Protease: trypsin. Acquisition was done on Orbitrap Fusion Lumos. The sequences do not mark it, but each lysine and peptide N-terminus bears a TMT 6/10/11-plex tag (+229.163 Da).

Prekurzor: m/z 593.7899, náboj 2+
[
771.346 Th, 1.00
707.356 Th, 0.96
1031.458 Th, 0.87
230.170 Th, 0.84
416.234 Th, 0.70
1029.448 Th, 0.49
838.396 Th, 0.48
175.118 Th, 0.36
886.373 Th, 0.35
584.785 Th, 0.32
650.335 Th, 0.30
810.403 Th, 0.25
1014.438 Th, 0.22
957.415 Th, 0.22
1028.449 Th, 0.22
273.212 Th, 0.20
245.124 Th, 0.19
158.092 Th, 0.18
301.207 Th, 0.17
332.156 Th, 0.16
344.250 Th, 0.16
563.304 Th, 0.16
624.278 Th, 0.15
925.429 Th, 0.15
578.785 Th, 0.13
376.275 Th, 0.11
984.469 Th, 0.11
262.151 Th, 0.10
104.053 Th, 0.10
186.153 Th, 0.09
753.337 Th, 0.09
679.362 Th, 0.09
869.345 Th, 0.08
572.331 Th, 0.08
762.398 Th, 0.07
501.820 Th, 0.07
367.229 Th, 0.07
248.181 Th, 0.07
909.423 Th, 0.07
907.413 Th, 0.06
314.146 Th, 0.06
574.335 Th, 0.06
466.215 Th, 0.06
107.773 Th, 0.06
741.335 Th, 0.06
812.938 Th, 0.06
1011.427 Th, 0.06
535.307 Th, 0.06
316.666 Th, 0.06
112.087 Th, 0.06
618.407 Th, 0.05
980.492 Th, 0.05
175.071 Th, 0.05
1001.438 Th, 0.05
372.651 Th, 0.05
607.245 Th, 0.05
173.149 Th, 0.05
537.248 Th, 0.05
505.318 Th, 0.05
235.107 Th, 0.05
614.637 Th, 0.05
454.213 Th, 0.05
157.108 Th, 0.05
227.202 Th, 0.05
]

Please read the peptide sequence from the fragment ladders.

In neutral form, the 2+ precursor at m/z 593.7899 has a mass of 1185.565 Da.

With water plus a proton (19.018) as the starting point, the y ladder from the C-terminus reads:
y1 175.118: +156.100 = R
y2 262.151: +87.033 = S
y? 537.248: +275.097 = a mass that would fit M(+15.99) + Q
y? 624.278: +87.030 = S
y? 771.346: +147.068 = F
y? 886.373: +115.027 = D
Mass difference, last y ion to MH+: 300.20 = A with the terminal +229.16

b fragments, read from the N-terminus, starting with one proton (1.007):
b1 301.207: +300.200 = A with the terminal +229.16
b2 416.234: +115.027 = D
b3 563.304: +147.070 = F
b4 650.335: +87.031 = S
b5 707.356: +57.021 = G
b6 838.396: +131.040 = M
b7 925.429: +87.033 = S
Going from the last b ion to the whole peptide (MH+ minus water): 243.13 = a mass that would fit R + S

The peptide in the match is ADFSGMSSR, at 1185.565 Da by calculation.

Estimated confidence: confident
Assignments:
- immonium M, 104.053
- immonium R-NH3, 112.087
- y1-H2O, 157.108
- y1-NH3, 158.092
- SS internal, 175.071
- y1, 175.118
- whole tag, 230.170
- FS internal, 235.107
- y2-NH3, 245.124
- y2, 262.151
- a1, 273.212
- b1, 301.207
- y3-NH3, 332.156
- b2, 416.234
- a3, 535.307
- y5, 537.248
- b3, 563.304
- p-H2O++, 584.785
- y6-NH3, 607.245
- y6, 624.278
- b4, 650.335
- a5, 679.362
- b5, 707.356
- y7-H2O, 753.337
- y7, 771.346
- a6, 810.403
- b6, 838.396
- y8-NH3, 869.345
- y8, 886.373
- b7-H2O, 907.413
- b7, 925.429